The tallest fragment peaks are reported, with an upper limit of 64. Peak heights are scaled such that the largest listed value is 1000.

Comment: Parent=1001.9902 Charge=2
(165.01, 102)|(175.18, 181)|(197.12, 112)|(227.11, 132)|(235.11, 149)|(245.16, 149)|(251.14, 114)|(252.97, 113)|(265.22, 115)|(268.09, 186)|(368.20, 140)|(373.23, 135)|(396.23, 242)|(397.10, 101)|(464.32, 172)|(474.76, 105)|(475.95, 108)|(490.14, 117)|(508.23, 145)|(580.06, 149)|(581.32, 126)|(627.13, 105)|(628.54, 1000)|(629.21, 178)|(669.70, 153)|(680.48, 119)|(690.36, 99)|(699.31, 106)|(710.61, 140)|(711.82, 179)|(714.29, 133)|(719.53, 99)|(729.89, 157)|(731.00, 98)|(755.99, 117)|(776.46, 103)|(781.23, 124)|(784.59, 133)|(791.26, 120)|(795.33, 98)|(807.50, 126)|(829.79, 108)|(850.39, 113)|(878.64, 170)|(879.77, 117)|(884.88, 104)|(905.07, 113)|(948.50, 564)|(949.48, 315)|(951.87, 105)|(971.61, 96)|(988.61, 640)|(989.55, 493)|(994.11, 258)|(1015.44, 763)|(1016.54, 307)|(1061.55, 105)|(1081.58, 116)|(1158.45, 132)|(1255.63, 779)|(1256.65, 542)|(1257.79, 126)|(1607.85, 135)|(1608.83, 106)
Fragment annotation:
175.18 y1
581.32 y5
710.61 y6
781.23 y7
878.64 y8
1015.44 y9
508.23 y9++
755.99 y14++
1607.85 y15
268.09 b2
396.23 b3
988.61 b9
251.14 b2-NH3
971.61 b9-NH3
368.20 a3
879.77 y8 isotope
989.55 b9 isotope
1016.54 y9 isotope
1608.83 y15 isotope
Ranked matches: {"(-17.03)-QRQPPLLGDHPAEYGEGR": "very high, 99%"}
PTMs: cyclisation to pyroglutamate on the N-terminus | Formula: C87H131N27O28 | Monoisotopic mass: 2001.9657 Da | Mass error: +0.1 ppm | Matched intensity: 35% | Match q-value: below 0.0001 | From protein: Heterogeneous nuclear ribonucleoprotein L (Hnrnpl, G5E924) | Organism: Mus musculus | Observed mass: 2001.966 Da

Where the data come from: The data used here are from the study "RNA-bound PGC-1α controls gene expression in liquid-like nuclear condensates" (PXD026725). Organism of origin: Mus musculus. Proteins were subjected to digestion with trypsin. Expect fragment mass errors of up to 0.5 m/z.